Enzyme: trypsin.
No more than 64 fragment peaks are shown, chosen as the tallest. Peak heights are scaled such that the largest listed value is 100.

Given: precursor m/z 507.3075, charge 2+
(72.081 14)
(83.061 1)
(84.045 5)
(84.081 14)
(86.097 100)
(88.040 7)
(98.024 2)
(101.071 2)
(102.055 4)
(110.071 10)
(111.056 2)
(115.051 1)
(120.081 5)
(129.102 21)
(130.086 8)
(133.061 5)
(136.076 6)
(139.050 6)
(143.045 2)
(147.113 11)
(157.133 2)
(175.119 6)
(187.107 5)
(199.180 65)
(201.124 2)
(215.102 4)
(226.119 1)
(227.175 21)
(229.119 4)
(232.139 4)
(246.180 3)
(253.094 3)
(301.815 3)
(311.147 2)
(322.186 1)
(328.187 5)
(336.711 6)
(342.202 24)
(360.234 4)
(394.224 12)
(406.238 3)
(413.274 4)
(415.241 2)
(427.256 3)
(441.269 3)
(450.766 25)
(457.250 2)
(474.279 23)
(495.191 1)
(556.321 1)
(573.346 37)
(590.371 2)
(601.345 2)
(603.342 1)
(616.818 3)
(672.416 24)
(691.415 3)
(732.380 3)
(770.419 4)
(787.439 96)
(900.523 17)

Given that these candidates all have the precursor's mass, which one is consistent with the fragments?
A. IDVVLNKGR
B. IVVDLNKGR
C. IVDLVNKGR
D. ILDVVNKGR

D
For the b and y ions, the match counts are 9 for A, 7 for B, 9 for C and 14 for D.

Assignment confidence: almost certain
Marked peaks:
mz,ion
86.097,imm(L/I)
787.439,y7
199.180,a2
573.346,y5
450.766,y8++
342.202,b3
672.416,y6
474.279,y4
227.175,b2
900.523,y8
84.081,imm(K-NH3)
72.081,imm(V)
394.224,y7++
88.040,imm(D)
336.711,y6++
175.119,y1
187.107,internal DV-CO
328.187,internal LDV
413.274,a4
229.119,internal LD
232.139,y2
215.102,internal DV
770.419,y7-NH3
360.234,y3
441.269,b4
427.256,internal LDVV
201.124,internal LD-CO
457.250,y4-NH3
556.321,y5-NH3